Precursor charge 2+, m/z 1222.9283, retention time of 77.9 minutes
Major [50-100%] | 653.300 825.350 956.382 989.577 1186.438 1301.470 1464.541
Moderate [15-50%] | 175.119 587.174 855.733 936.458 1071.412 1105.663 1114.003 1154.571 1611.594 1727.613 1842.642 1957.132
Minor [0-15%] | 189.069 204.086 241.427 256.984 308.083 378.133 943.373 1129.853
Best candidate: GGMNDEDDFYDDDMGDGGGGSYR 90%
PTMs: none
Formula: C97H133N27O44S2
Calculated monoisotopic mass: 2443.8441 Da
Mass error: -0.8 ppm
Explained intensity: 63%
Bonds covered: 9 of 22
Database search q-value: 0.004
Protein match: Zinc finger CCCH-type containing 4 (Zc3h4, A0A8I6G746)
Residues: 354-376
Assigned peaks:
- 175.119: y1
- 189.069: internal-GM
- 587.174: b6-NH3
- 653.300: y7
- 825.350: y9
- 956.382: y10
- 1071.412: y11
- 1186.438: y12
- 1301.470: y13
- 1464.541: y14
- 1611.594: y15

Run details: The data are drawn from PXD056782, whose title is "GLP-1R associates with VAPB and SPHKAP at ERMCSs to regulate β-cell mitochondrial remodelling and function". Sample species: Rattus norvegicus. Sample details: material: beta cell line (insulinoma cells); extract: anti-FLAG co-immunoprecipitate, on-bead tryptic digest. The proteins were cleaved with trypsin. Instrument used: Q Exactive. Fragmentation used: HCD.